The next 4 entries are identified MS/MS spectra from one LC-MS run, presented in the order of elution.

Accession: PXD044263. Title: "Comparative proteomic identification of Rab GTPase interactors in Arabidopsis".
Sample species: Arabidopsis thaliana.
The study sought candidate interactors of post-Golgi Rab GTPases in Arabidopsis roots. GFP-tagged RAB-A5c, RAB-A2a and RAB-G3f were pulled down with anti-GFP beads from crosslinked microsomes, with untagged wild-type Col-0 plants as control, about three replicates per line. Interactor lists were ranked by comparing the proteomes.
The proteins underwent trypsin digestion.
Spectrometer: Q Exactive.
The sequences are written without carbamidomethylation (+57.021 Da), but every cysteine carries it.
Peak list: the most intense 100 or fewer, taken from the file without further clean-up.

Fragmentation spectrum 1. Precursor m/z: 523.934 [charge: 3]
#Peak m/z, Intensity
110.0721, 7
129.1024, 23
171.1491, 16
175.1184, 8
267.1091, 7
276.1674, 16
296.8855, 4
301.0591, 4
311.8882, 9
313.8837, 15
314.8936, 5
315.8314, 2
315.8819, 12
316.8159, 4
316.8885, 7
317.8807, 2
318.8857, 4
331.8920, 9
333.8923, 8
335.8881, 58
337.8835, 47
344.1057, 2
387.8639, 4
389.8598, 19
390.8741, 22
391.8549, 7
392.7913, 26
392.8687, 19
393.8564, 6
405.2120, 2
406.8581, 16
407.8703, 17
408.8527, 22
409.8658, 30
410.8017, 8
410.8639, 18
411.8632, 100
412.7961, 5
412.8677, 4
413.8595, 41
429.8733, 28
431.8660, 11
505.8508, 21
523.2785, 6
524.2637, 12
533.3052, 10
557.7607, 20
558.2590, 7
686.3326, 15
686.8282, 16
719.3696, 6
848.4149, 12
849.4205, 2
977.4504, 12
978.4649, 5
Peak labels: 175.1184 = y1, 276.1674 = y2, 405.2120 = y3, 533.3052 = y4, 719.3696 = y6, 848.4149 = y7, 977.4504 = y8, 557.7607 = y9 2+, 686.3326 = y11 2+, 171.1491 = a2, 110.0721 = immonium H, 558.2590 = y9 2+ M+1, 686.8282 = y11 2+ M+1, 849.4205 = y7 M+1
Leading candidate: VVKEHEEADKETR, firm, 99%
Mods: none

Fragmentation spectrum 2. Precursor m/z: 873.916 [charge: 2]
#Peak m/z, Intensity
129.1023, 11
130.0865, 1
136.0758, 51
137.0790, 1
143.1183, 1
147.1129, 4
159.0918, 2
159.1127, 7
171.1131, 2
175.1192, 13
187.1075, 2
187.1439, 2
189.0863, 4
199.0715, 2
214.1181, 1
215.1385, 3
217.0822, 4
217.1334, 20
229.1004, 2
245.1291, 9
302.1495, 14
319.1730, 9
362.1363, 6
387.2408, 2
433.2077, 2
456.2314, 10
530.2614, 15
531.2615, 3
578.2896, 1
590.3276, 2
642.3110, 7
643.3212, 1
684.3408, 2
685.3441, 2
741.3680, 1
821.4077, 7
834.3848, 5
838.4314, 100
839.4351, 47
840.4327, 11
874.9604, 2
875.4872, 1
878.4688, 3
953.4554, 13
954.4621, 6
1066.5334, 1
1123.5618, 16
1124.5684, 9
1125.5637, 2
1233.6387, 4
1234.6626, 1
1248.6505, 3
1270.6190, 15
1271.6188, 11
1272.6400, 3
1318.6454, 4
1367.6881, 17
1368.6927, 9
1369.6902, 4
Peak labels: 175.1192 = y1, 319.1730 = y3, 456.2314 = y4, 642.3110 = y5, 838.4314 = y7, 953.4554 = y8, 1066.5334 = y9, 1123.5618 = y10, 1270.6190 = y11, 1367.6881 = y12, 684.3408 = y12 2+, 217.0822 = b2, 302.1495 = y3-NH3, 821.4077 = y7-NH3, 199.0715 = b2-H2O, 362.1363 = b3-H2O, 189.0863 = a2, 143.1183 = internal GL-CO, 171.1131 = internal GL, 217.1334 = internal PF-CO, 245.1291 = internal PF, 433.2077 = internal FGLD, 530.2614 = internal PFGLD, 136.0758 = immonium Y, 159.0918 = immonium W, 137.0790 = immonium Y M+1, 531.2615 = internal PFGLD M+1, 839.4351 = y7 M+1, 840.4327 = y7 M+2, 954.4621 = y8 M+1, 1124.5684 = y10 M+1, 1125.5637 = y10 M+2, 1271.6188 = y11 M+1, 1368.6927 = y12 M+1, 1369.6902 = y12 M+2
Leading candidate: DTYPFGLDPVWHGSR, firm, 99%
Mods: none

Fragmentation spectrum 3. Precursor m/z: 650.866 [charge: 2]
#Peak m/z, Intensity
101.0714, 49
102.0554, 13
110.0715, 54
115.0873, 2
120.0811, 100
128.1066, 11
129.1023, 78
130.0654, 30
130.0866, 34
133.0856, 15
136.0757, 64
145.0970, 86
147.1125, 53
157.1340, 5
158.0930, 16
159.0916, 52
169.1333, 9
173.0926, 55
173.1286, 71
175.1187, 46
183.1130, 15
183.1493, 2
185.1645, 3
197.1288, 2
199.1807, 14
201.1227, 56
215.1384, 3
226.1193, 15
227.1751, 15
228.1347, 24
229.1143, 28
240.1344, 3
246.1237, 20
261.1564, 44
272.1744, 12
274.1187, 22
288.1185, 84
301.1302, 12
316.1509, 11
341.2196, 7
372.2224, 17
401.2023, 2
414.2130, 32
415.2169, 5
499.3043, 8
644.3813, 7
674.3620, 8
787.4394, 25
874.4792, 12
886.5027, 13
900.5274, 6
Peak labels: 147.1125 = y1, 261.1564 = y2, 674.3620 = y5, 787.4394 = y6, 900.5274 = y7, 173.0926 = b2, 288.1185 = b3, 401.2023 = b4, 129.1023 = y1-H2O, 130.0866 = y1-NH3, 145.0970 = a2, 341.2196 = internal LLN, 414.2130 = internal LNW, 159.0916 = immonium W, 415.2169 = internal LNW M+1
Leading candidate: TADLLLNWINK, firm, 99%
Mods: none

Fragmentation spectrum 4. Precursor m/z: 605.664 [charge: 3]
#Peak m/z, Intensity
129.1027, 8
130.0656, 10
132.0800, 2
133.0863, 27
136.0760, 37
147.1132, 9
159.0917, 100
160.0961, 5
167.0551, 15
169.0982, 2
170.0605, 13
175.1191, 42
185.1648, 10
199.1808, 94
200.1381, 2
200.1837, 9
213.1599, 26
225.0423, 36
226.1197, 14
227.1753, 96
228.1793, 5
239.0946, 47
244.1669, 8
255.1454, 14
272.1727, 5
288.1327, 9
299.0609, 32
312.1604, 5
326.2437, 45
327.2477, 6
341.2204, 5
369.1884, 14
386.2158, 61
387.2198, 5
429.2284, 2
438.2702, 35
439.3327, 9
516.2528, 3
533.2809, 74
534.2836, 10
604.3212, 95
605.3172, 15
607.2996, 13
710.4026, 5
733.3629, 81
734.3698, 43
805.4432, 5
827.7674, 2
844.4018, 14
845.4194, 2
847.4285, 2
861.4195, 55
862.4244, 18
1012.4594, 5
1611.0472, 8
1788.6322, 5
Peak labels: 175.1191 = y1, 272.1727 = y2, 386.2158 = y4, 533.2809 = y5, 733.3629 = y7, 861.4195 = y8, 227.1753 = b2, 326.2437 = b3, 439.3327 = b4, 255.1454 = y2-NH3, 369.1884 = y4-NH3, 516.2528 = y5-NH3, 844.4018 = y8-NH3, 199.1808 = a2, 185.1648 = internal LV-CO, 213.1599 = internal LV, 288.1327 = internal TW, 159.0917 = immonium W, 160.0961 = immonium W M+1, 200.1837 = a2 M+1, 228.1793 = b2 M+1, 327.2477 = b3 M+1, 387.2198 = y4 M+1, 534.2836 = y5 M+1, 734.3698 = y7 M+1, 862.4244 = y8 M+1
Leading candidate: ILVLIDTWQEAFGGPR, firm, 99%
Mods: none